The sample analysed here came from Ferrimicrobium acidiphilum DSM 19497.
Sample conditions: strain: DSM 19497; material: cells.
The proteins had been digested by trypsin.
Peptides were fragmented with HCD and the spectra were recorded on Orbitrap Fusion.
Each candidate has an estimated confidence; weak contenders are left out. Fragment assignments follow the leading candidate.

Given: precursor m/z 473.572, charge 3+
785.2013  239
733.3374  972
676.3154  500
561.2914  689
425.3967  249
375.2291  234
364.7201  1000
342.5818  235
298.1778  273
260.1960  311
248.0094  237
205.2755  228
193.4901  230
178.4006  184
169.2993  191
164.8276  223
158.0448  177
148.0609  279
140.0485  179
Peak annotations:
| m/z | ion |
|---|---|
| 260.1960 | y2 +IK |
| 375.2291 | y3 +D |
| 561.2914 | y5 +DA |
| 676.3154 | y6 +D |
| 733.3374 | y7 +G |
| 298.1778 | b3-H2O |
Sequence: TTIIEGAGDDADIK (confidence 90%)
PTMs: none; Chemical formula: C59H99N15O25; Explained intensity: 45%; Cleavages seen: 5 of 13; From protein: Chaperonin GroEL (groL2, A0A0D8FWT3); Protein positions: 328-341; Taxon: Ferrimicrobium acidiphilum; Observed mass: 1417.694 Da; Termini: one end was not made by the enzyme